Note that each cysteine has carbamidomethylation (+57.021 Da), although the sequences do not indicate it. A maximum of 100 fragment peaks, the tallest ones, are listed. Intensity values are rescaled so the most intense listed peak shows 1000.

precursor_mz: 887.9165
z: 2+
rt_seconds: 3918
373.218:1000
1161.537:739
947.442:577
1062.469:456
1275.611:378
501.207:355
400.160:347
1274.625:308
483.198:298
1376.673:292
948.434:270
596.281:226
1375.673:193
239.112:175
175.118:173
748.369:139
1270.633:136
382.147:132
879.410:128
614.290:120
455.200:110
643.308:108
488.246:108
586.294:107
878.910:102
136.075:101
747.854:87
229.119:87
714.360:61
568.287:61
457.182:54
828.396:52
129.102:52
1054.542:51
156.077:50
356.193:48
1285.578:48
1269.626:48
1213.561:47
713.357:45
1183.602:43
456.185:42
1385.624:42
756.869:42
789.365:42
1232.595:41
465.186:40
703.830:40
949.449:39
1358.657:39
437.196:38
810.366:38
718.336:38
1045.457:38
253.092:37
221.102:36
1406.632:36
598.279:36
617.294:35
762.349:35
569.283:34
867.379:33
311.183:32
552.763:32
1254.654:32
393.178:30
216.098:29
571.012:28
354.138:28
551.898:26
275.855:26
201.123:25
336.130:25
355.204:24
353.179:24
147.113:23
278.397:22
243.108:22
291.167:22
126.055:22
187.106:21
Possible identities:
1. FDHTIVDGTATEDPTR [99%]
Modified residues: none | Formula: C75H115N21O29 | Calculated mass: 1773.8170 Da | Error: +0.8 ppm | Intensity explained: 72% | Backbone bonds with an ion: 12 of 15 | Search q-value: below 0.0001 | Neutral mass: 1773.818 Da | Residues the ladder does not order: F1-D2, G8-T9, P14-T15
Fragment matches:
  175.118 y(1)
  221.102 HT-H2O internal
  239.112 HT internal
  253.092 DH internal
  336.130 DHT-H2O internal
  354.138 DHT internal
  355.204 y(3)-H2O
  356.193 y(3)-NH3
  373.218 y(3)
  382.147 b(3)-H2O
  400.160 b(3)
  437.196 y(8)-NH3^2+
  483.198 b(4)-H2O
  488.246 y(4)
  501.207 b(4)
  586.294 a(5)
  596.281 b(5)-H2O
  614.290 b(5)
  617.294 y(5)
  713.357 b(6)
  718.336 y(6)
  747.854 y(14)-H2O^2+
  748.369 y(14)-NH3^2+
  756.869 y(14)^2+
  789.365 y(7)
  810.366 b(7)-H2O
  828.396 b(7)
  878.910 prec-H2O^2+
  879.410 prec-NH3^2+
  947.442 y(9)
  1045.457 y(10)-NH3
  1062.469 y(10)
  1161.537 y(11)
  1274.625 y(12)
  1358.657 y(13)-NH3
  1375.673 y(13)
  1376.673 y(13) isotope

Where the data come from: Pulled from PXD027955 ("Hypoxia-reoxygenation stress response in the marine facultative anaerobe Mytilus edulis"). Source species: Mytilus edulis. Digestion was done with trypsin. MS instrument: Q Exactive.